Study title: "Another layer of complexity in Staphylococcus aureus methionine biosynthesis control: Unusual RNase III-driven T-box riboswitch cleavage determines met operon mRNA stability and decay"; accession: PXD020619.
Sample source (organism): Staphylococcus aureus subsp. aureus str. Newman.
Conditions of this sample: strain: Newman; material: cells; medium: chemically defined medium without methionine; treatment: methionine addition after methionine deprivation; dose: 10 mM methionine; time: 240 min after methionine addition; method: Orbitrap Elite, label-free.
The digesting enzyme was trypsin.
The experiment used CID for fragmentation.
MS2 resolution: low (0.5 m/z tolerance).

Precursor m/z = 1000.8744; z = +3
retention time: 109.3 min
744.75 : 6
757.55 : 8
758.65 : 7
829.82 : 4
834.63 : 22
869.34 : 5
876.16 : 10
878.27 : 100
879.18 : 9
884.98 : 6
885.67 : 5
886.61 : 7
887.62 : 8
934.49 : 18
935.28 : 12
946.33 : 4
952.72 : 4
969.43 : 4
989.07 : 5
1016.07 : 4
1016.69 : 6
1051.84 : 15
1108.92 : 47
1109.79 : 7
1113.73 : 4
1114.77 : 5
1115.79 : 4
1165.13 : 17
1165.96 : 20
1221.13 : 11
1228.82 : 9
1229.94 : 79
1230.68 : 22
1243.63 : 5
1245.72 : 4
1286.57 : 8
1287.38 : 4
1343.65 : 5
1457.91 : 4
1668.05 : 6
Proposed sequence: LSNNIEINAYIPGIGHNLQEHSVVLVR via the M+1 peak, 0.75 / LSNNIEINAYIPGIGHN(+0.98)LQEHSVVLVR, 0.10
Neutral mass: 2999.601 Da (M+1 peak)
Fragment matches, assuming the first: 878.27: y16++ | 1229.94: y22++ | 1108.92: y20++ | 934.49: y17++ | 1051.84: y19++ | 1221.13: y22-NH3++ or y22-H2O++ | 744.75: y13++ | 1016.07: y18++ | 969.43: b9 | 1245.72: b11